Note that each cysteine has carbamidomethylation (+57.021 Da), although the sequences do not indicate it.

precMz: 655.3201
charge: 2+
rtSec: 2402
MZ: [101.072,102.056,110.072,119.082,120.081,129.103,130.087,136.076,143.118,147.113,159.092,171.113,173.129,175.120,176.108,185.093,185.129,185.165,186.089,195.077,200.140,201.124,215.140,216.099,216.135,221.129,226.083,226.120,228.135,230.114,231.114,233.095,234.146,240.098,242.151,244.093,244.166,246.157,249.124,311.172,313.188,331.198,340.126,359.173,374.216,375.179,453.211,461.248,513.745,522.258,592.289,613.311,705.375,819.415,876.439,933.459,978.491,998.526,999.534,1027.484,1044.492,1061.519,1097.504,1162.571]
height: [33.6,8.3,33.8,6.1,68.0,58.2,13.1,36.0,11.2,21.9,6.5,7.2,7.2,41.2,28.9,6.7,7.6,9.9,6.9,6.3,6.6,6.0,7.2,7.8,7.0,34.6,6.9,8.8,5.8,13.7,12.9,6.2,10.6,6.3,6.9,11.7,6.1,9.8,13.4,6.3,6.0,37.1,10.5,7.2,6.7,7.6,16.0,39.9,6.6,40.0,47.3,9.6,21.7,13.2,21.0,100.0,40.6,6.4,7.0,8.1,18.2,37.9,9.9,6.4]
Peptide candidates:
#1 FTQGGNLMSQAR [99%]
Elemental formula: C54H88N18O18S; Theoretical neutral mass: 1308.6245 Da; Error: +0.9 ppm; Share of listed intensity explained: 54%; Bond coverage: 11 of 11; Protein: DCC-interacting protein 13-alpha (APPL1, Q9UKG1); Location: 303-314
Fragment ions: {"y(9)": 933.459, "F immonium": 120.081, "y(5)": 592.289, "y(1)": 175.120, "y(10)-H2O²⁺": 522.258, "y(4)": 461.248, "y(10)": 1061.519, "a(2)": 221.129, "Q immonium": 101.072, "y(6)": 705.375, "y(8)": 876.439, "y(10)-NH3": 1044.492, "int TQ": 230.114, "b(2)": 249.124, "y(7)": 819.415, "b(2)-H2O": 231.114, "y(2)": 246.157, "int SQ": 216.099, "b(3)-H2O": 359.173, "int QG": 186.089, "y(3)": 374.216, "int NL-CO": 200.140, "y(11)": 1162.571, "int NL": 228.135}

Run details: Taxon: Homo sapiens. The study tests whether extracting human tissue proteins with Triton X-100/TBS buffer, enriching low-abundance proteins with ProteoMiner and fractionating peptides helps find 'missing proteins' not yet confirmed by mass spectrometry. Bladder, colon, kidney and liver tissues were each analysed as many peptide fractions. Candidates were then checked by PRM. Sample conditions: material: bladder tissue; method: LC-MS/MS, Q Exactive HF. The spectra were recorded with HCD fragmentation.